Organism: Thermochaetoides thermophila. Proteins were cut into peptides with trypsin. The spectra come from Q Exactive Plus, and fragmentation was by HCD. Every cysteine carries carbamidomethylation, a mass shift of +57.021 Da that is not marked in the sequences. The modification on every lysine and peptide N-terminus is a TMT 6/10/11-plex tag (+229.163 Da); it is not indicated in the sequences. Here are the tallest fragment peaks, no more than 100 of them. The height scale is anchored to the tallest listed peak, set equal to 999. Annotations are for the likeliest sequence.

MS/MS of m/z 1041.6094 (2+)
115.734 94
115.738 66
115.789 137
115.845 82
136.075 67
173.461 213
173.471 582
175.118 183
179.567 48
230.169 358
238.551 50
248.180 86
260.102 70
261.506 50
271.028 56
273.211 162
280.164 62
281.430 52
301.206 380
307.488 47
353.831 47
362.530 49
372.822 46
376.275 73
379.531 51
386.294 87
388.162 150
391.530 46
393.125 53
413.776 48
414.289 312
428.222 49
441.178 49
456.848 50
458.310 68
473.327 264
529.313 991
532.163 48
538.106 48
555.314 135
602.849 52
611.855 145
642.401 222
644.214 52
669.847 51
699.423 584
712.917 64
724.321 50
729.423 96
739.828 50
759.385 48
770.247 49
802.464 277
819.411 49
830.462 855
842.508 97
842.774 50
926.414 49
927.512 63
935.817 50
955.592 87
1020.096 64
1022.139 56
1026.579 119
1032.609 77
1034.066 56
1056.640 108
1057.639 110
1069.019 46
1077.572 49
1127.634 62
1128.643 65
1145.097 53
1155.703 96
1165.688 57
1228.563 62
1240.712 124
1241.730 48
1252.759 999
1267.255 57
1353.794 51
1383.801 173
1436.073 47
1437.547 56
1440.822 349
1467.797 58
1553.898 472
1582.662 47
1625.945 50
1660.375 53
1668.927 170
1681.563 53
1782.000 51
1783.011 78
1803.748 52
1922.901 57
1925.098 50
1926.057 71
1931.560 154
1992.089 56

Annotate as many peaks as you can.
- 175.118: y1 +R
- 458.310: y4 +VLA
- 729.423: y7 +AEA
- 842.508: y8 +I
- 955.592: y9 +L
- 1056.640: y10 +T
- 1155.703: y11 +V
- 1252.759: y12 +P
- 1383.801: y13 +M
- 1440.822: y14 +G
- 1668.927: y16 +DL
- 1782.000: y17 +L
- 301.206: b1 +A
- 414.289: b2 +L
- 529.313: b3 +D
- 642.401: b4 +L
- 699.423: b5 +G
- 830.462: b6 +M
- 927.512: b7 +P
- 1026.579: b8 +V
- 1127.634: b9 +T
- 1240.712: b10 +L
- 1353.794: b11 +I
- 273.211: a1
- 386.294: a2
- 802.464: a6
- 1032.609: precursor-H2O(2+)
- 230.169: tag ion
- 1057.639: y10 13C
- 1128.643: b9 13C
- 1783.011: y17 13C

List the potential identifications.
1. ALDLGMPVTLIAEAVLAR (firm, 99%)

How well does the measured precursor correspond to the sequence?
The calculated m/z equals 1041.6133; accordingly, the error equals -3.8 ppm.